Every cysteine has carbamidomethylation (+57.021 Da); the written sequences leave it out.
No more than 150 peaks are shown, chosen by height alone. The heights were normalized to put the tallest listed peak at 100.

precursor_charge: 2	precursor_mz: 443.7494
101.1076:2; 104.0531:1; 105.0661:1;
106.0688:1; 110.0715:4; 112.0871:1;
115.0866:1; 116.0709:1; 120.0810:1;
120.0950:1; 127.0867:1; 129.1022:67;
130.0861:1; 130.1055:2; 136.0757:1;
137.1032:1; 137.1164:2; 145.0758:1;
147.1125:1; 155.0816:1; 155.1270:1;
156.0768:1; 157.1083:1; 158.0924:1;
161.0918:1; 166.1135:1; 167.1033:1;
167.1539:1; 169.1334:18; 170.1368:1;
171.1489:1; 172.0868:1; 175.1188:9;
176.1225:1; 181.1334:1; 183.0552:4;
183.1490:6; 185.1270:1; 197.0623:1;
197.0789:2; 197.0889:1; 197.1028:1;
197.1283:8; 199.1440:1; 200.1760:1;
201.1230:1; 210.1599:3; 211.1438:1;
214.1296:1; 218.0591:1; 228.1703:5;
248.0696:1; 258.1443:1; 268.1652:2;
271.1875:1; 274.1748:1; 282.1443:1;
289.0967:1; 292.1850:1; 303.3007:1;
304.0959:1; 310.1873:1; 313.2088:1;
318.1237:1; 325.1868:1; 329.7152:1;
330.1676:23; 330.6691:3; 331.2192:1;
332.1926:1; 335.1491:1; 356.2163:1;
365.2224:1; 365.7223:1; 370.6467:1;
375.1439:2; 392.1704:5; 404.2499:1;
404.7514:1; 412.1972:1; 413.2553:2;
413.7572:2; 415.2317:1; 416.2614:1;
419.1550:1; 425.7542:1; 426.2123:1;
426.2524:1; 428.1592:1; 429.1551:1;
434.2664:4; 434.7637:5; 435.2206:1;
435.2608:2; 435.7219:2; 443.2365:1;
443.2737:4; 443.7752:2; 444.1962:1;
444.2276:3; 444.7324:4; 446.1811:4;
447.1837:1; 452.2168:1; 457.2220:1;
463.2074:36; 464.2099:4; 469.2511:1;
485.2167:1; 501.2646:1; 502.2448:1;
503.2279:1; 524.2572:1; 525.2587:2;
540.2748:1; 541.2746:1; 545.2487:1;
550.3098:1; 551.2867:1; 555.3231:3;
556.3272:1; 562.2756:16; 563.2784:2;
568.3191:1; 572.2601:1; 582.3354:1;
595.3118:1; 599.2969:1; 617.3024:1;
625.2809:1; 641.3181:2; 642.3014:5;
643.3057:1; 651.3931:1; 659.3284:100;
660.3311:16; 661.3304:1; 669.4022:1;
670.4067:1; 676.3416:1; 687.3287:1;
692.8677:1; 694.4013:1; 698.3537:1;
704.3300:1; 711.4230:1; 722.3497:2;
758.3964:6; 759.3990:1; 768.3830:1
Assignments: y1 +R (175.1188), y2 +C (335.1491), y3 +G (392.1704), y4 +A (463.2074), y5 +V (562.2756), y6 +P (659.3284), y6++ (330.1676), y7 +V (758.3964), b2 +KV (228.1703), y1-H2O (157.1083), y1-NH3 (158.0924), y2-NH3 (318.1237), y3-NH3 (375.1439), y4-NH3 (446.1811), y5-NH3 (545.2487), y6-NH3 (642.3014), b2-H2O (210.1599), b2-NH3 (211.1438), b6-NH3++ (268.1652), a1 (101.1076), a2 (200.1760), int(VP-CO) (169.1334), int(VP) (197.1283), int(GC) (218.0591), int(AGC) (289.0967), int(PVAG) (325.1868), int(PVAGC) (485.2167), Imm-R-NH3 (112.0871), int(VP-CO) M+1 (170.1368), y1 M+1 (176.1225), y6++ M+1 (330.6691), y4-NH3 M+1 (447.1837), y4 M+1 (464.2099), y5 M+1 (563.2784), y6-NH3 M+1 (643.3057), y6 M+1 (660.3311), y6 M+2 (661.3304), y7 M+1 (759.3990)
Matches:
  KVPVAGCR, 99%
Mods: only the fixed ones
Theoretical neutral mass: 885.4855 Da
Matched intensity: 61%
Cleavages seen: 7 of 7
Source protein: Translation initiation factor IF-2, mitochondrial (MTIF2, P46199)

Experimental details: This sample is of Homo sapiens origin. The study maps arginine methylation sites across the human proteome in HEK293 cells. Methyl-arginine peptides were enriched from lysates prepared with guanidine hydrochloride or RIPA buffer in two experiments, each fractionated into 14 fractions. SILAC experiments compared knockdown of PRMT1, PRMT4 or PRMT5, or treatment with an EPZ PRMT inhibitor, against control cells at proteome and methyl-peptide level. Experimental condition: strain: HEK293; material: cells; extract: total proteome; method: SILAC labelling; fraction: 09. The digestion used trypsin. Peptides were fragmented with HCD.